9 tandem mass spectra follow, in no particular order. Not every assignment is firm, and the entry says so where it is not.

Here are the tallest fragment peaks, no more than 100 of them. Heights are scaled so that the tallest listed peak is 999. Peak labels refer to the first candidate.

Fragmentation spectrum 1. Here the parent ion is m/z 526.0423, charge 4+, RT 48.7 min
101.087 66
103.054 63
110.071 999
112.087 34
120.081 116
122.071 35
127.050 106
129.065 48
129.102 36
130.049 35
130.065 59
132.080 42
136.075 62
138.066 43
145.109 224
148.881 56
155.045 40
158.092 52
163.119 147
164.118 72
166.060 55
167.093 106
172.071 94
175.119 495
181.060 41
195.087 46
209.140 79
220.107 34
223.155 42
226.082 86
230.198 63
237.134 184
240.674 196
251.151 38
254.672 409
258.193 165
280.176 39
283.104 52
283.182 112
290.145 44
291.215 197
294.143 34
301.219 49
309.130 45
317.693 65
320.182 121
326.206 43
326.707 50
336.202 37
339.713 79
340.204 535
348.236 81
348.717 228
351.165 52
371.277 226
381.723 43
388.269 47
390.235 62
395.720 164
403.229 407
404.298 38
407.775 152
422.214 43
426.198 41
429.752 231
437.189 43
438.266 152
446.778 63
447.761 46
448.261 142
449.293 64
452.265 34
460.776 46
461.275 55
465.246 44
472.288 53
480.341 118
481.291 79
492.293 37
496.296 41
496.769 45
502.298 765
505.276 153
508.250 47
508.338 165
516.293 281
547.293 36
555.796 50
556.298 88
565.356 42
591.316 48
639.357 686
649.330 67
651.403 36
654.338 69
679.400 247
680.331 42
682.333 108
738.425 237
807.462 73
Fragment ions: 175.119 y1 +R; 290.145 y2 +D; 403.229 y3 +I; 502.298 y4 +V; 639.357 y5 +H; 320.182 y5^2+; 738.425 y6 +V; 447.761 y8^2+ +GV; 505.276 y9^2+ +N[Deamidated]; 555.796 y10^2+ +T; 591.316 y11^2+ +A; 258.193 b1 +[iTRAQ4plex]-I; 371.277 b2 +I; 508.338 b3 +H; 254.672 b3^2+; 565.356 b4 +G; 283.182 b4^2+; 679.400 b5 +N; 340.204 b5^2+; 807.462 b6 +Q; 460.776 b7^2+ +I; 496.296 b8^2+ +A; 158.092 y1-17; 395.720 b6-17^2+; 452.265 b7-17^2+; 230.198 a1; 480.341 a3; 651.403 a5; 167.093 HG-28 internal; 172.071 GN internal; 195.087 HG internal; 209.140 VH-28 internal; 223.155 IH-28 internal; 237.134 VH internal; 251.151 IH internal; 309.130 HGN internal; 336.202 VVH internal; 422.214 IHGN internal; 437.189 HGNQ internal; 465.246 HVID internal; 110.071 Imm-H; 112.087 Imm-R-17; 145.109 tag ion
Leading candidate: [iTRAQ4plex]-IIHGNQIATN[Deamidated]GVVHVIDR
P(correct): 0.98
Next best: none found

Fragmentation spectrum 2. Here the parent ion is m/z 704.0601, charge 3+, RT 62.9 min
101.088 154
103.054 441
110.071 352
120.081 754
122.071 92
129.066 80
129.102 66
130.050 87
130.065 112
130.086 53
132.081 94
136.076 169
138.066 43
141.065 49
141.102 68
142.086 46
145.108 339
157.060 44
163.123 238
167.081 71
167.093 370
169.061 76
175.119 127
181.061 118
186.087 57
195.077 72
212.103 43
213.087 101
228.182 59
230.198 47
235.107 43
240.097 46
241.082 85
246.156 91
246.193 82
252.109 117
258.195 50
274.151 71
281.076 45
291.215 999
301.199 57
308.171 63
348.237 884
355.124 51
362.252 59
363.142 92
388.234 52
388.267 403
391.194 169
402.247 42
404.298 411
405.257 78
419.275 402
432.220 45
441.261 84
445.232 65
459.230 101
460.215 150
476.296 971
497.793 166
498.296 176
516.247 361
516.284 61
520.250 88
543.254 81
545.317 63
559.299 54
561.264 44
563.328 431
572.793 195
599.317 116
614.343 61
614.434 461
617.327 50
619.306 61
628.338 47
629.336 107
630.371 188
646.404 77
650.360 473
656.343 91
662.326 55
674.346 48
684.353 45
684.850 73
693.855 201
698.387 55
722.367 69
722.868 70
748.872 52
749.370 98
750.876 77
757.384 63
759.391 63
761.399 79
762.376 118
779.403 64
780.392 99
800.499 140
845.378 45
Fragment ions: 291.215 y1 +K[iTRAQ4plex]; 404.298 y2 +I; 614.434 y4 +PI; 800.499 y6 +GE; 497.793 y7^2+ +H[Carbamidomethyl]; 274.151 b1 +[iTRAQ4plex]-E; 460.215 b3 +GE; 561.264 b4 +T; 674.346 b5 +I; 684.353 b11^2+; 748.872 b12^2+ +E; 543.254 b4-18; 757.384 b6-18; 246.156 a1; 432.220 a3; 698.387 p-17^3+; 445.232 ETIT internal; 110.071 Imm-H; 145.108 tag ion; 498.296 y7^2+ iso1; 684.850 b11^2+ iso1
Leading candidate: [iTRAQ4plex]-EGETITEVIH[Carbamidomethyl]GEPIIK[iTRAQ4plex]
P(correct): 0.70
Next best: none found

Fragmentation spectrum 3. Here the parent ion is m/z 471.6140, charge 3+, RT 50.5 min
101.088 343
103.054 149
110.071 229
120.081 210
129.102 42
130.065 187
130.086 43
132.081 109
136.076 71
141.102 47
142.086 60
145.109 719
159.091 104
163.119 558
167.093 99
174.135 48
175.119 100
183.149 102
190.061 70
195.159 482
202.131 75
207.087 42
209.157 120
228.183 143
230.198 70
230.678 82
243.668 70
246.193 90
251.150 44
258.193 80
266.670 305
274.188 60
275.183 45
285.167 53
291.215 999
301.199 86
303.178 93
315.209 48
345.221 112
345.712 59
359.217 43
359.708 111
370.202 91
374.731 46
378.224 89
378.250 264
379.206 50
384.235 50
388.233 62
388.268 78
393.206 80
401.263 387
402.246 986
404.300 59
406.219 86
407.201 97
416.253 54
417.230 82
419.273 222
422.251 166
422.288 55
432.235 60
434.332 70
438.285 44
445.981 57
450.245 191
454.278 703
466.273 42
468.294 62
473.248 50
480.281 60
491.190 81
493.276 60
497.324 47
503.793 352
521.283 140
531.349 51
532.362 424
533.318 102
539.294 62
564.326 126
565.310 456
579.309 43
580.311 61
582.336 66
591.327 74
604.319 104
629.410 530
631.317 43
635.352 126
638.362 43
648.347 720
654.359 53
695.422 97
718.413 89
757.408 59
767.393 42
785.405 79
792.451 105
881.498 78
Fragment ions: 291.215 y1 +K[iTRAQ4plex]; 454.278 y2 +Y; 582.336 y3 +Q; 695.422 y4 +I; 881.498 y5 +W; 209.157 b1^2+ +[iTRAQ4plex]-K[iTRAQ4plex]; 266.670 b2^2+ +N[Deamidated]; 718.413 b3 +W; 359.708 b3^2+; 416.253 b4^2+ +I; 480.281 b5^2+ +Q; 274.188 y1-17; 564.326 y3-18; 565.310 y3-17; 136.076 Imm-Y; 159.091 Imm-W; 145.109 tag ion
Leading candidate: [iTRAQ4plex]-K[iTRAQ4plex]N[Deamidated]WIQYK[iTRAQ4plex]
P(correct): 0.99
Next best: none found

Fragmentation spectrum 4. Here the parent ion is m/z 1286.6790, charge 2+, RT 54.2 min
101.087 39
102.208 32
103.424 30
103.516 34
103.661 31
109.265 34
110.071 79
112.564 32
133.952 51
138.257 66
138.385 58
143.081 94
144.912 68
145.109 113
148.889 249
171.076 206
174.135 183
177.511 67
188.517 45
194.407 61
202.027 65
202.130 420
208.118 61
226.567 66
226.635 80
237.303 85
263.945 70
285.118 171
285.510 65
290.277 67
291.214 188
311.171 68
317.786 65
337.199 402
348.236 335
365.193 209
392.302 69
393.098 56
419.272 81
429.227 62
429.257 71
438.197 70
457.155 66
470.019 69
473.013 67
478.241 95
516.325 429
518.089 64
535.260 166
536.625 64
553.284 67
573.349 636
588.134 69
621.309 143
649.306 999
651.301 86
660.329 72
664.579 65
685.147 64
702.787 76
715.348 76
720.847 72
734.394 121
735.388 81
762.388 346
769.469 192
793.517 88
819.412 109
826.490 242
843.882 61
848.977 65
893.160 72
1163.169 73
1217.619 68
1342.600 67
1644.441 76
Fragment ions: 291.214 y1 +K[iTRAQ4plex]; 348.236 y2 +G; 419.272 y3 +A; 516.325 y4 +P; 573.349 y5 +G; 769.469 y7 +PV; 826.490 y8 +G; 202.130 b1 +[iTRAQ4plex]-G; 365.193 b2 +Y; 478.241 b3 +P[Oxidation]; 535.260 b4 +G; 649.306 b5 +N; 762.388 b6 +I; 819.412 b7 +G; 174.135 a1; 337.199 a2; 621.309 a5; 734.394 a6; 143.081 AA internal; 171.076 P[Oxidation]G internal; 285.118 P[Oxidation]GN internal; 311.171 GPVG internal; 110.071 Imm-H; 145.109 tag ion
Leading candidate: [iTRAQ4plex]-GYP[Oxidation]GNIGPVGAAGAP[Oxidation]GPHGPVGPAGK[iTRAQ4plex]
P(correct): 0.65
Next best: none found

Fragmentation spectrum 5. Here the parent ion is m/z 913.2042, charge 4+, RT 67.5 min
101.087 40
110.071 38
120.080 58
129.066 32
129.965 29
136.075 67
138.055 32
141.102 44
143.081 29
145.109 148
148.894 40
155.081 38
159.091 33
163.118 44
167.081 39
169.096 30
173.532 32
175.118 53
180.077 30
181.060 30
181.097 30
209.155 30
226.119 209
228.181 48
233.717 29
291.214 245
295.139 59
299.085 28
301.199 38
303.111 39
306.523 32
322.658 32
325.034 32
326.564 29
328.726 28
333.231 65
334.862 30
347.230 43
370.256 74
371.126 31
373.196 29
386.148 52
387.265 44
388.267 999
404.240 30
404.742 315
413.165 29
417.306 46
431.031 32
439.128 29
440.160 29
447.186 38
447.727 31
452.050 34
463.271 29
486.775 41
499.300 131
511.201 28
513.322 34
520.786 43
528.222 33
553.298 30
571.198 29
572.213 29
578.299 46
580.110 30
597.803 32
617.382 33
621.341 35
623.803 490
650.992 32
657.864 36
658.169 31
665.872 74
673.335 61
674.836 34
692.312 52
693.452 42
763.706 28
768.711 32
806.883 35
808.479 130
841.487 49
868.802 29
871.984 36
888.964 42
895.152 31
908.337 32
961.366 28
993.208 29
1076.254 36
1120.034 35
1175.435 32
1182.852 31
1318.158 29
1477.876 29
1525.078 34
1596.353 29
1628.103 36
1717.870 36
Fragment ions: 291.214 y1 +K[iTRAQ4plex]; 388.267 y2 +P; 841.487 y6; 665.872 y9^2+ +C[Carbamidomethyl]GK[iTRAQ4plex]; 888.964 y13^2+; 768.711 y18^3+; 417.306 b1 +[iTRAQ4plex]-K[iTRAQ4plex]; 209.155 b1^2+; 693.452 b3 +LY; 347.230 b3^2+; 808.479 b4 +D; 404.742 b4^2+; 623.803 b7^2+ +YC[Carbamidomethyl]D; 673.335 b8^2+ +V; 370.256 y2-18; 499.300 y3-18; 141.102 AP-28 internal; 143.081 AA internal; 169.096 AP internal; 226.119 PQ internal; 303.111 C[Carbamidomethyl]AA internal; 386.148 PQC[Carbamidomethyl] internal; 439.128 DYC[Carbamidomethyl] internal; 447.186 PSFD internal; 528.222 PQC[Carbamidomethyl]AA internal; 120.080 Imm-F; 136.075 Imm-Y; 145.109 tag ion
Leading candidate: [iTRAQ4plex]-K[iTRAQ4plex]LYDYC[Carbamidomethyl]DVPQC[Carbamidomethyl]AAPSFDC[Carbamidomethyl]GK[iTRAQ4plex]PQVEPK[iTRAQ4plex] via the M+1 peak
P(correct): 0.85
Next best: none found

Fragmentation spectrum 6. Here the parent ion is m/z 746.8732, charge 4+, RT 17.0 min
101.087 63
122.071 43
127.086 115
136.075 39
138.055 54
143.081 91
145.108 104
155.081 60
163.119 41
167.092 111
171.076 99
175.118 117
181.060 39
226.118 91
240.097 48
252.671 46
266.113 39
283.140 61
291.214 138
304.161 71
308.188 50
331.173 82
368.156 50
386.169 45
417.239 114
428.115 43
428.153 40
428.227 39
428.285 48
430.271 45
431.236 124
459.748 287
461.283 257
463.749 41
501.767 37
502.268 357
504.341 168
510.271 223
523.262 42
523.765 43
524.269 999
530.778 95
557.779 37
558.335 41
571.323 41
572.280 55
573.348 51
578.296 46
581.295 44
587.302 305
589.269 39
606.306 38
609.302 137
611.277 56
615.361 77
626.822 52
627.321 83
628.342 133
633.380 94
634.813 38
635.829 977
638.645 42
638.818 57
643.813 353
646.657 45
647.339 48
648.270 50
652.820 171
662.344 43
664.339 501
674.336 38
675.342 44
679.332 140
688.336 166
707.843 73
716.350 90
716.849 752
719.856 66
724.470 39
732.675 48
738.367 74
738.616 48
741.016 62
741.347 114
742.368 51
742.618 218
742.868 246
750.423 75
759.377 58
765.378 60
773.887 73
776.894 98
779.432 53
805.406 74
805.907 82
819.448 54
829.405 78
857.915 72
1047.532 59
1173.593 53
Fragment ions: 175.118 y1 +R; 504.341 y3 +GK[iTRAQ4plex]; 252.671 y3^2+; 633.380 y4 +E; 819.448 y6 +GE; 502.268 y8^2+ +PS; 530.778 y9^2+ +G; 1173.593 y10 +P[Oxidation]; 587.302 y10^2+; 635.829 y11^2+ +P; 664.339 y12^2+ +G; 776.894 y14^2+ +PQ; 805.406 y15^2+ +G; 646.657 y19^3+; 331.173 b2 +[iTRAQ4plex]-GE; 589.269 b5 +SGN; 431.236 b6^2+ +K[iTRAQ4plex]; 459.748 b7^2+ +G; 1047.532 b8 +E; 524.269 b8^2+; 609.302 b10^2+ +P[Oxidation]G; 652.820 b11^2+ +S; 688.336 b12^2+ +A; 716.849 b13^2+ +G; 765.378 b14^2+ +P; 829.405 b15^2+ +Q; 857.915 b16^2+ +G; 308.188 y4-18^2+; 578.296 y10-18^2+; 626.822 y11-18^2+; 627.321 y11-17^2+; 719.856 y13-17^2+; 572.280 b9-17^2+; 643.813 b11-18^2+; 679.332 b12-18^2+; 707.843 b13-18^2+; 742.368 p-18^4+; 742.618 p-17^4+; 127.086 GP-28 internal; 143.081 P[Oxidation]G-28 internal; 155.081 GP internal; 171.076 P[Oxidation]G internal; 226.118 PQ internal; 283.140 GPQ internal; 386.169 P[Oxidation]GSAG internal; 145.108 tag ion; 742.868 p-17^4+ iso1; 805.907 y15^2+ iso1
Leading candidate: [iTRAQ4plex]-GESGNK[iTRAQ4plex]GEP[Oxidation]GSAGPQGPP[Oxidation]GPSGEEGK[iTRAQ4plex]R
P(correct): 0.70
Next best: none found

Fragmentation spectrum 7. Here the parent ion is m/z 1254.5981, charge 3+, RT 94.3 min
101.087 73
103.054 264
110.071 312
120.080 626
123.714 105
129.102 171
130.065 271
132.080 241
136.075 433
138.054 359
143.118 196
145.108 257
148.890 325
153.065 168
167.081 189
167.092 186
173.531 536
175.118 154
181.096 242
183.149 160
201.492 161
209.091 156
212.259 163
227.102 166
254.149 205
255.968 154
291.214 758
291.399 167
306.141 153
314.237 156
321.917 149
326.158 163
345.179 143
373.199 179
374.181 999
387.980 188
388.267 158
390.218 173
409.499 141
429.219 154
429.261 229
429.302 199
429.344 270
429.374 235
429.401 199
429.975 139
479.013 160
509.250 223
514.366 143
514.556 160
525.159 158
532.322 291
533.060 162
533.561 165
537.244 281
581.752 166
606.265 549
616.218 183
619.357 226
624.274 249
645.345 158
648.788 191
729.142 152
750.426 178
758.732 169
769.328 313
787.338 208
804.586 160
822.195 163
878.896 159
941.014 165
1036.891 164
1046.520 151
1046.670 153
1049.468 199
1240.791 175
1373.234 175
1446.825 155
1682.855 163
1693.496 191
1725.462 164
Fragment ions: 175.118 y1 +R; 619.357 y5; 645.345 y11^2+; 750.426 y13^2+ +PI; 374.181 b2 +[iTRAQ4plex]-ND; 537.244 b3 +Y; 624.274 b4 +S; 787.338 b5 +Y; 606.265 b4-18; 769.328 b5-18; 509.250 a3; 120.080 Imm-F; 136.075 Imm-Y; 145.108 tag ion
Leading candidate: [iTRAQ4plex]-NDYSYWLSTPEPM[Oxidation]PMSMAPITGENIRPFISR via the M+1 peak
P(correct): 0.15
Next best: [iTRAQ4plex]-NDYSYWLSTPEPMPM[Oxidation]SMAPITGENIRPFISR via the M+1 peak (0.15); [iTRAQ4plex]-NDYSYWLSTPEPMPMSM[Oxidation]APITGENIRPFISR via the M+1 peak (0.15); [iTRAQ4plex]-NDYSYWLSTP[Oxidation]EPMPMSMAPITGENIRPFISR via the M+1 peak (0.10)
The site of the modification is ambiguous.

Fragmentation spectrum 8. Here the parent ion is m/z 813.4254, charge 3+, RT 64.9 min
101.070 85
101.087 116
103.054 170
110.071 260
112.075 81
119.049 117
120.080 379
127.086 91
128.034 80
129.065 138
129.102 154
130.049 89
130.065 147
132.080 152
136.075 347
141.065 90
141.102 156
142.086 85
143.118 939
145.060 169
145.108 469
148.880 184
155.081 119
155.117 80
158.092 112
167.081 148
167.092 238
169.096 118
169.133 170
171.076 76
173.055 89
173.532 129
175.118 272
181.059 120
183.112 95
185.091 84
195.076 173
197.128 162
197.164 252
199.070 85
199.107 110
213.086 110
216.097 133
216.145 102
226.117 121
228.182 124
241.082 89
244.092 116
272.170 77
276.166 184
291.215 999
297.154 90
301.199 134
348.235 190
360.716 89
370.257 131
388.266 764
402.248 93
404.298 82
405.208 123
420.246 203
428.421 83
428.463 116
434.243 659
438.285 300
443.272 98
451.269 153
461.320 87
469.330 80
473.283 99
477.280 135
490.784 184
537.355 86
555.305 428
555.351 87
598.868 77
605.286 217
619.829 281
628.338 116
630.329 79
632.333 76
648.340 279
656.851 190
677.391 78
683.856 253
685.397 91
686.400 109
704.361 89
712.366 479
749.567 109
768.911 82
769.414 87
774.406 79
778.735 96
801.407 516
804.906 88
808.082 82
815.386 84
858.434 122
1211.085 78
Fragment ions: 175.118 y1 +R; 276.166 y2 +T; 405.208 y3 +E; 605.286 y5 +AE; 704.361 y6 +V; 801.407 y7 +P; 216.145 b1 +[iTRAQ4plex]-A; 434.243 b5^2+; 490.784 b6^2+ +L; 555.305 b7^2+ +E; 648.340 b8^2+ +E[Carbamidomethyl]; 712.366 b9^2+ +Q; 768.911 b10^2+ +L; 158.092 y1-17; 360.716 b4-18^2+; 101.070 Imm-Q; 136.075 Imm-Y; 145.108 tag ion; 769.414 b10^2+ iso1
Leading candidate: [iTRAQ4plex]-AYK[iTRAQ4plex]SELEE[Carbamidomethyl]QLTPVAEETR
P(correct): 0.70
Next best: none found

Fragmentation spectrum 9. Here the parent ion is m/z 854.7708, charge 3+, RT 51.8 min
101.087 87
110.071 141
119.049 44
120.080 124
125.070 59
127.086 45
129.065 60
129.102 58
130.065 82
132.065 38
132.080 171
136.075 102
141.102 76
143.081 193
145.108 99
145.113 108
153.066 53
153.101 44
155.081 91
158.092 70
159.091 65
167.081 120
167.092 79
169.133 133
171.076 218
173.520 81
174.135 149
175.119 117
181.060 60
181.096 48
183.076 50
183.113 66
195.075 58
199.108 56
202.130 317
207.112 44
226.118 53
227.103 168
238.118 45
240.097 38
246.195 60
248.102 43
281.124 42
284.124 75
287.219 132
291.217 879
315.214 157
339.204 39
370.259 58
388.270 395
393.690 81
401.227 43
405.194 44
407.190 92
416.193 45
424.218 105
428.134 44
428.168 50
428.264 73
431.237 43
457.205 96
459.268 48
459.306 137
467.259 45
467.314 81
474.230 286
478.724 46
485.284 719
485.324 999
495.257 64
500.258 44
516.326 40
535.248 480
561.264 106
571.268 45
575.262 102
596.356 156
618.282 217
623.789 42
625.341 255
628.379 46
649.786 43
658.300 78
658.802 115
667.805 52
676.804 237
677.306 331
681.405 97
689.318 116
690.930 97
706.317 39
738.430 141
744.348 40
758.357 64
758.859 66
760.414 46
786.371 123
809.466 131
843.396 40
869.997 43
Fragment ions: 291.217 y1 +K[iTRAQ4plex]; 388.270 y2 +P; 485.324 y3 +P; 405.194 b2 +[iTRAQ4plex]-ME; 744.348 b5 +TTH; 416.193 b6^2+ +S; 575.262 b9^2+ +FGN; 623.789 b10^2+ +P; 370.259 y2-18; 467.314 y3-18; 596.356 y4-17; 407.190 b6-18^2+; 658.300 b11-18^2+; 758.357 b13-18^2+; 758.859 b13-17^2+; 110.071 Imm-H; 120.080 Imm-F; 658.802 b11-18^2+ iso1
Leading candidate: [iTRAQ4plex]-METTHSFGNPSISVSTQQPPK[iTRAQ4plex] via the M+1 peak
P(correct): 0.65
Next best: none found

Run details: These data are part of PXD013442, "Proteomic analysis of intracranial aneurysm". The origin of the sample is Homo sapiens. Experimental condition: material: brain vessel tissue; groups in itraq mix: control and three intracranial aneurysm subgroups (pooled). Protease: trypsin. MS/MS on LTQ Orbitrap, fragmentation by HCD.